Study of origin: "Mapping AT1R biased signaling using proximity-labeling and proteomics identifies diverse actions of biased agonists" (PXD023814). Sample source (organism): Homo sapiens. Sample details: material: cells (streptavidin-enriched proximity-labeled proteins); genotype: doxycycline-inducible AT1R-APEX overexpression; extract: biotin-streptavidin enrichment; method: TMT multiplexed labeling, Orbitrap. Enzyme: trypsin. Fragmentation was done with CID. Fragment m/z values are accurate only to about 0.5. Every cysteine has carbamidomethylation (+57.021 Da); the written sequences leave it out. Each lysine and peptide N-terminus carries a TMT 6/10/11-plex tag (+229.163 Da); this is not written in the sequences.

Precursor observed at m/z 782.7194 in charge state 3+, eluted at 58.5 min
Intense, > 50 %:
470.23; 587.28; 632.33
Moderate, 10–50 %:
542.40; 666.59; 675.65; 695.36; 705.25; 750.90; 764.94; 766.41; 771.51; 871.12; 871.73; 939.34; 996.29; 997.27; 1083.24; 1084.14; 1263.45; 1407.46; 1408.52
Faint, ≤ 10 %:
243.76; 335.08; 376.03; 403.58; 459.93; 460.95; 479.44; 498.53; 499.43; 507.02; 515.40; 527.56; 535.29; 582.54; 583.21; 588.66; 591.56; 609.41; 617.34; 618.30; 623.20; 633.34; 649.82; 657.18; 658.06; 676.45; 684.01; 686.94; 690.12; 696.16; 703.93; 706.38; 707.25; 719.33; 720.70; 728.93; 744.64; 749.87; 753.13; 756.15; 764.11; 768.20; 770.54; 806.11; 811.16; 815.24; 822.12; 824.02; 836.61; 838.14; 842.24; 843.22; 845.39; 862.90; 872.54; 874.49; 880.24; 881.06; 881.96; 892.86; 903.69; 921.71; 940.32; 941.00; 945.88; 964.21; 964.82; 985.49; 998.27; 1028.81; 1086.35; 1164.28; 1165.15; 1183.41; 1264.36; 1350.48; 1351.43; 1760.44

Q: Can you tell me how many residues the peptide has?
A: Length: 21 residues.

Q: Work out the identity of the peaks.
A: 587.28 -> y5 | 658.06 -> y6 +A | 842.24 -> y8 +PS | 939.34 -> y9 +P | 470.23 -> y9^2 | 996.29 -> y10 +G | 498.53 -> y10^2 | 1083.24 -> y11 +S | 542.40 -> y11^2 | 591.56 -> y12^2 +V | 535.29 -> b3 +SAF | 705.25 -> b5 +GL | 1164.28 -> b9 | 1263.45 -> b10 +V | 632.33 -> b10^2 | 1350.48 -> b11 +S | 675.65 -> b11^2 | 880.24 -> b16^2 | 1028.81 -> b19^2 +PAE | 1086.35 -> b20^2 +D | 1408.52 -> y14-NH3 | 623.20 -> b10-H2O^2 | 666.59 -> b11-H2O^2 | 695.36 -> b12-H2O^2 | 582.54 -> y12-H2O^2 or b9^2 | 871.73 -> b16-H2O^2 or b16-NH3^2 | 1407.46 -> b12 or y14-H2O | 706.38 -> b5 iso1 | 843.22 -> y8 iso1 | 940.32 -> y9 iso1 | 997.27 -> y10 iso1 | 1084.14 -> y11 iso1 | 1165.15 -> b9 iso1 | 1264.36 -> b10 iso1 | 1351.43 -> b11 iso1

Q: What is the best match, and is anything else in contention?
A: SAFGLTDDQVSGPPSAPAEDR
Posterior probability: 0.99